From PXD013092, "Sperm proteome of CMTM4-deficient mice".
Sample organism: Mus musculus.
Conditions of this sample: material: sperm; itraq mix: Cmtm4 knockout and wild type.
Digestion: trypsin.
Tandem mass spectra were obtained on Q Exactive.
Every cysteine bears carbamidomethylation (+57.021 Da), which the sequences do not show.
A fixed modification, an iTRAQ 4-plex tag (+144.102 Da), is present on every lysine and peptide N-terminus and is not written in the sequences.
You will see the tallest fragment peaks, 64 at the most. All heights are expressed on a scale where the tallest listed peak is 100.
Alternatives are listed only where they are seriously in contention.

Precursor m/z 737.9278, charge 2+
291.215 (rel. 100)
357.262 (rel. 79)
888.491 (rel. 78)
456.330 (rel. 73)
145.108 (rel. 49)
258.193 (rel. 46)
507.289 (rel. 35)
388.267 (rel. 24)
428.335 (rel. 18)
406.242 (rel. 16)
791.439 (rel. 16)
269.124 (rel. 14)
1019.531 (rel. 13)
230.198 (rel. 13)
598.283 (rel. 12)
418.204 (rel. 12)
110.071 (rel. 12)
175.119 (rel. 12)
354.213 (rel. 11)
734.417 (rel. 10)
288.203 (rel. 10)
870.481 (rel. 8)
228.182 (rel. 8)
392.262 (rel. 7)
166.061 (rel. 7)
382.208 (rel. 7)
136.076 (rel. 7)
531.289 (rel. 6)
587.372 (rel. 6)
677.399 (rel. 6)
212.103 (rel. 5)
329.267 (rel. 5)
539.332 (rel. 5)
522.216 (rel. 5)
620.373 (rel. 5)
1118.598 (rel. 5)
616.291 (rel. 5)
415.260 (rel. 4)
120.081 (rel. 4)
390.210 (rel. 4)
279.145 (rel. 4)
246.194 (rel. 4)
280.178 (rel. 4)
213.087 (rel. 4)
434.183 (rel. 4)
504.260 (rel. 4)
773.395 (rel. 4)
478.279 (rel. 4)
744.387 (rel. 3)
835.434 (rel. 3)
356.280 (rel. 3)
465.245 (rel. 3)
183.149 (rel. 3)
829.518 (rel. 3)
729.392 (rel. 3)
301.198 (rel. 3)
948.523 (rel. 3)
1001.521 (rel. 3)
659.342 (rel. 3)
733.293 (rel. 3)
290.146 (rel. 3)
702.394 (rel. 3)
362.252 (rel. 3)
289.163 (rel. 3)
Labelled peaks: 145.108 = intact tag | 212.103 = int PGG | 230.198 = a1+ | 258.193 = b1+ | 269.124 = int PGGG | 291.215 = y1+ | 329.267 = a2+ | 357.262 = b2+ | 382.208 = int PGGGI | 406.242 = y2+ | 428.335 = a3+ | 456.330 = b3+ | 507.289 = y3+ | 587.372 = b4+ | 620.373 = y4+ | 677.399 = y5+ | 734.417 = y6+ | 791.439 = y7+ | 870.481 = y8-H2O+ | 888.491 = y8+ | 1001.521 = y9-H2O+ | 1019.531 = y9+ | 1118.598 = y10+
ID: IVVMPGGGITDK (confidence 99%)
Mods: only the fixed ones
Molecular formula: C60[13C]6H115N15[15N]2O18S
Error: -3.9 ppm
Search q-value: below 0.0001
Protein: Copper homeostasis protein cutC homolog (Cutc, Q9D8X1)
Residues: 195-206
Measured neutral mass: 1473.841 Da
Residues the ladder does not order: none